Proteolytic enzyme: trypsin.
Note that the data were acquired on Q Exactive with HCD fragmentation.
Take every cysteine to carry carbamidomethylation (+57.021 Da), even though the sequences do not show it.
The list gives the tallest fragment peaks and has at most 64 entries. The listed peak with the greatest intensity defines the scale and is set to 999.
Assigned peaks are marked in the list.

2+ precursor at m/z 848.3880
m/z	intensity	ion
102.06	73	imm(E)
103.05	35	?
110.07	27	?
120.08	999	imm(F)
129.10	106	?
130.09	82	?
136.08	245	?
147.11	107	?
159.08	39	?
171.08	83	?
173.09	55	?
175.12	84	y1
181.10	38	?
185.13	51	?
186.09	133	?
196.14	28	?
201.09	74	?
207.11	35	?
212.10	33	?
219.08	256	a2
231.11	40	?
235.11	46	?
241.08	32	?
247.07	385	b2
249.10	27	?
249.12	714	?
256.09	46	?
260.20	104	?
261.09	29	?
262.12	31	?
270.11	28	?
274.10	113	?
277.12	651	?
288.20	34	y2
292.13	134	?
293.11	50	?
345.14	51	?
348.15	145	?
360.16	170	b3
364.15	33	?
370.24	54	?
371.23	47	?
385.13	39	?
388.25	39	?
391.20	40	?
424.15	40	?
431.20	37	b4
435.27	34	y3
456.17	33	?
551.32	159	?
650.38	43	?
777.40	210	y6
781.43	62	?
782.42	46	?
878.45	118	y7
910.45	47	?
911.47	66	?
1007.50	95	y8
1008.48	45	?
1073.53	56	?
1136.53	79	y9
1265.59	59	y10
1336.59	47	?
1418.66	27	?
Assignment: DMLAEEETPNMFLR, very high, 99%
Mods: none
Mass error: -1.7 ppm
Bond coverage: 10 of 13
Neutral mass: 1694.761 Da